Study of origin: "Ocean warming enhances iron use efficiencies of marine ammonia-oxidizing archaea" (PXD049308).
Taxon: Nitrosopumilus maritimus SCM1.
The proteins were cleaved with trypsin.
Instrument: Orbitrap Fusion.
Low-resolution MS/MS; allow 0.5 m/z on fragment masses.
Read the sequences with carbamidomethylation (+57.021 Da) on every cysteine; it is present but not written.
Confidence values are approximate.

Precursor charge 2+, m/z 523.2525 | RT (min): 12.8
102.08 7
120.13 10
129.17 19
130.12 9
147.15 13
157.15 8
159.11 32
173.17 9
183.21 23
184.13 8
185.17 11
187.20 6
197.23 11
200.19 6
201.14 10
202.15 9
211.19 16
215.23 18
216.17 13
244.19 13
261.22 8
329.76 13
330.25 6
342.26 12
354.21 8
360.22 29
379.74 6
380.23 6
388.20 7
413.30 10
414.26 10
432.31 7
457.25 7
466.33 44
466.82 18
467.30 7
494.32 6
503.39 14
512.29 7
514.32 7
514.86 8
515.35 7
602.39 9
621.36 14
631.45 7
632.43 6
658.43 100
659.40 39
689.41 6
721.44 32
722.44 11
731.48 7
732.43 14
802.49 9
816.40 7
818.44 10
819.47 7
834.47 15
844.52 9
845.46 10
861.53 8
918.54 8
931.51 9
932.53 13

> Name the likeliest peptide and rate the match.
GSGWPEGEVK (0.99)

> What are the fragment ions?
147.15 -> y1, 432.31 -> y4, 658.43 -> y6, 329.76 -> y6^2, 844.52 -> y7, 388.20 -> b4, 129.17 -> y1-H2O, 360.22 -> a4, 457.25 -> a5, 514.32 -> prec-H2O^2, 159.11 -> imm. W, 659.40 -> y6 M+1

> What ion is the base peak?
m/z 658.43 is labelled y6, which refers to the last 6 residues (PEGEVK), charge 1+.

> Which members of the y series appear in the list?
y1, y4, y6 and y7.

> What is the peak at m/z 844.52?
The identity of the m/z 844.52 peak is y7: the last 7 residues (WPEGEVK), charge 1+.

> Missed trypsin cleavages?
It has none.